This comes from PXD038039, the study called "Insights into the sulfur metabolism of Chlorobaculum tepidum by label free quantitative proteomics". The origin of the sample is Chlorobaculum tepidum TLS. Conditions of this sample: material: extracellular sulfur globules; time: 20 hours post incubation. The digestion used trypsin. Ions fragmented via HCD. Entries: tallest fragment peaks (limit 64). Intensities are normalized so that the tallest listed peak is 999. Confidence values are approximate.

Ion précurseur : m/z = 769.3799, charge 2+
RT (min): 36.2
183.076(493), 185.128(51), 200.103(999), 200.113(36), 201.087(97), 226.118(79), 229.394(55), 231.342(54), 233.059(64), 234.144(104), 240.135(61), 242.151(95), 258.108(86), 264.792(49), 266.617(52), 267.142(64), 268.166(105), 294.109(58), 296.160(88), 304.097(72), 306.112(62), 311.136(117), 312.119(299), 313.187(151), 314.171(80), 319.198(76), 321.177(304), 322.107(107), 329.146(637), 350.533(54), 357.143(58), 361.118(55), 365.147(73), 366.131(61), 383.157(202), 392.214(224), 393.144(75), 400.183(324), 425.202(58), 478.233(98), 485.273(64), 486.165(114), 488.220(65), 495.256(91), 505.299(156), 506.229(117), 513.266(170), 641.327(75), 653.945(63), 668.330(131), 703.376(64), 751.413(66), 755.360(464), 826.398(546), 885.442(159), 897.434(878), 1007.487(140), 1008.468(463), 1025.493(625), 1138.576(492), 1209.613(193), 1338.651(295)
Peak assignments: y_2 +SK at 234.144; y_3 +S at 321.177; y_4 +A at 392.214; y_5 +L at 505.299; y_6 +M(+31.99) at 668.330; y_7 +S at 755.360; y_8 +A at 826.398; y_9 +A at 897.434; y_10 +Q at 1025.493; y_11 +L at 1138.576; y_12 +A at 1209.613; y_13 +E at 1338.651; b_2 +AQ at 200.103; b_3 +E at 329.146; b_4 +A at 400.183; b_5 +L at 513.266; b_6 +Q at 641.327; y_10-H2O at 1007.487; y_10-NH3 at 1008.468; b_2-NH3 at 183.076; b_3-H2O at 311.136; b_3-NH3 at 312.119; b_4-NH3 at 383.157; b_5-H2O at 495.256; a_5 at 485.273; internal AL at 185.128; internal EA at 201.087; internal LQ at 242.151; internal QE at 258.108; internal EAL-H2O at 296.160; internal ASM(+31.99)-H2O at 304.097; internal ALQ at 313.187; internal EAL at 314.171; internal ASM(+31.99) at 322.107; internal AASM(+31.99) at 393.144
Plausible peptides:
1. AQEALQAASM(+31.99)LASSK - 0.90
Modifications: dioxidation on M10
Calculated monoisotopic mass: 1536.7454 Da
Precursor error: -0.1 ppm
Explained intensity: 83%
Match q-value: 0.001
Protein: Probable chaperone protein ClpB 2 (clpB2, Q8KA87)
Protein's organism: Chlorobaculum tepidum